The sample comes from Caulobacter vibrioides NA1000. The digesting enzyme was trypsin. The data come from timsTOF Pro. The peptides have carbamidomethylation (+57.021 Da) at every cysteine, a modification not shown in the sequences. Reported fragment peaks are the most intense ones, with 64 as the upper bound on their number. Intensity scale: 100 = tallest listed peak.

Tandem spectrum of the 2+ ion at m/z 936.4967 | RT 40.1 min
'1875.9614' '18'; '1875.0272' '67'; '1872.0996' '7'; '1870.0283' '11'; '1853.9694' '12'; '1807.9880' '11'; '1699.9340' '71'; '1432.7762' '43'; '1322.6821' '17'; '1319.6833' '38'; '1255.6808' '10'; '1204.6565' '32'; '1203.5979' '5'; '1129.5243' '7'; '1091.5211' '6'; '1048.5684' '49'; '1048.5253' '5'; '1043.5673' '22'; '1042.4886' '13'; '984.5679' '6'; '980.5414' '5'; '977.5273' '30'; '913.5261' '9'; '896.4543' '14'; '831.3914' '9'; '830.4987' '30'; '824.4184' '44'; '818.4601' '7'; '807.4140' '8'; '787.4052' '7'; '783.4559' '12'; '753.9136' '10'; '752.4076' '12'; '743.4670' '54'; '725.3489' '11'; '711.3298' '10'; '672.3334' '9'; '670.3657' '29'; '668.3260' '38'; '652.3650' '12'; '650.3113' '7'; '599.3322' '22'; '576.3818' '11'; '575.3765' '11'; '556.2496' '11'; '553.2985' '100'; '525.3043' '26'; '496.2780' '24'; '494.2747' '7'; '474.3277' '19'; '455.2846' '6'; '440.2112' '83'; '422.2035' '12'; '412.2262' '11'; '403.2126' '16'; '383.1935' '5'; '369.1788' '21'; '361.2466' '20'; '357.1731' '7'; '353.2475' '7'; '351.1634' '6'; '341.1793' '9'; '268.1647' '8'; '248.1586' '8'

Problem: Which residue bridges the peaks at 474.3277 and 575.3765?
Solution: Gap: 101.0488 | Match: threonine (T) | Residue mass: 101.0477

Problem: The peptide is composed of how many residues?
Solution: Residue count: 19.

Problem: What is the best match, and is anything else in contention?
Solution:
#1 GDPVAIDGVAM[Oxidation]SPATLLTK [confident, 99%]

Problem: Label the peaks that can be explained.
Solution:
  248.16 y2
  361.25 y3
  474.33 y4
  575.38 y5
  743.47 y7
  830.50 y8
  977.53 y9
  1048.57 y10
  1204.66 y12
  1319.68 y13
  1432.78 y14
  752.41 y15++
  1699.93 y17
  369.18 b4
  440.21 b5
  553.30 b6
  668.33 b7
  725.35 b8
  824.42 b9
  1042.49 b11
  1129.52 b12
  984.57 y10-CH4SO
  351.16 b4-H2O
  422.20 b5-H2O
  650.31 b7-H2O
  341.18 a4
  525.30 a6
  268.16 int PVA
  383.19 int DPVA
  496.28 int PVAID
Probable second peptide in the scan: IIVETDCPYLAPVPMR [z=2] - y3 403.21, b4 455.28, y5 599.33, y7 783.46, b7 831.39, y9 1043.57, y10 1203.60